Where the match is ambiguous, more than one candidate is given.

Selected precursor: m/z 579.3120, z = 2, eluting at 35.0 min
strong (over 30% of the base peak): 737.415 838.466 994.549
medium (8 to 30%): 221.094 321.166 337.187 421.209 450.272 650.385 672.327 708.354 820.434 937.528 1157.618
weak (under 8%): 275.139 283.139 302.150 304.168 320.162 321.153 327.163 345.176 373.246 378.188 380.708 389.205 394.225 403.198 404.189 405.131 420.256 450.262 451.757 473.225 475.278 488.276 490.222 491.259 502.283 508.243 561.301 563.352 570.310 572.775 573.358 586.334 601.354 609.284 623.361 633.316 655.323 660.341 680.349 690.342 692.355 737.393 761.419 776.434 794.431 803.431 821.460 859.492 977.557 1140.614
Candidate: YGVTSSLIW(kyn)K, fairly high
Mods: oxidation to kynurenine on W9; Chemical formula: C54H84N12O16; Theoretical neutral mass: 1156.6128 Da; Intensity explained: 74%; Order taken from the database: W9-K10
Ion assignments:
m/z 221.094: b(2)
m/z 302.150: b(3)-H2O
m/z 304.168: int(IW(kyn))
m/z 320.162: b(3)
m/z 337.187: y(2)
m/z 345.176: int(GVTS)
m/z 389.205: int(TSSL)
m/z 403.198: b(4)-H2O
m/z 421.209: b(4)
m/z 450.272: y(3)
m/z 490.222: b(5)-H2O
m/z 508.243: b(5)
m/z 563.352: y(4)
m/z 570.310: prec-H2O(2+)
m/z 650.385: y(5)
m/z 690.342: b(7)-H2O
m/z 708.354: b(7)
m/z 737.415: y(6)
m/z 803.431: b(8)-H2O
m/z 838.466: y(7)
m/z 937.528: y(8)
m/z 994.549: y(9)
m/z 1157.618: prec

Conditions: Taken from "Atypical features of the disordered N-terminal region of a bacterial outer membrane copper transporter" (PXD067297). The sample material stems from Caulobacter vibrioides NA1000. The sample: strain: NA1000; medium: PYE. Proteolysis: trypsin. Which instrument? timsTOF Pro.